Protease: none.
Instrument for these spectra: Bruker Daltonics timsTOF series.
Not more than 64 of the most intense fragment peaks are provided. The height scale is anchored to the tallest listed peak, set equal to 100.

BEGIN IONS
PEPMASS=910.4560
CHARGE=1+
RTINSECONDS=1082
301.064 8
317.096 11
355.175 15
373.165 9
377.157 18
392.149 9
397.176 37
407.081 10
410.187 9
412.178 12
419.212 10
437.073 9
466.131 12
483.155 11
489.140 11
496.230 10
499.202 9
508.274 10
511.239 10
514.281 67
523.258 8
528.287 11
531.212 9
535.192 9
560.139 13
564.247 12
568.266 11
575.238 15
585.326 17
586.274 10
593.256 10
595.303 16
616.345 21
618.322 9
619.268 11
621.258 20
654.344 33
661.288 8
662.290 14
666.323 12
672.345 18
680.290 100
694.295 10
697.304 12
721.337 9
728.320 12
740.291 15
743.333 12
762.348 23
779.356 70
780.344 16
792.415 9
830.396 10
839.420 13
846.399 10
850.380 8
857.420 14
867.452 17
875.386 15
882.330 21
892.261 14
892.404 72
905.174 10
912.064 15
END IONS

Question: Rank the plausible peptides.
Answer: {"THGTPADVL": "high"}

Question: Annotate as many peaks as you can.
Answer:
514.281: y5
672.345: y7
397.176: b4
680.290: b7
779.356: b8

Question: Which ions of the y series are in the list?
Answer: y5 and y7.

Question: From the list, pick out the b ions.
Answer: b4, b7 and b8.

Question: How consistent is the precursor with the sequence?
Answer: From the calculated m/z, 910.4629, an error of -7.5 ppm follows.

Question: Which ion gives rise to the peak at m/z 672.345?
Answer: The peak at m/z 672.345 comes from y7, that is, the last 7 residues (GTPADVL), charge 1+.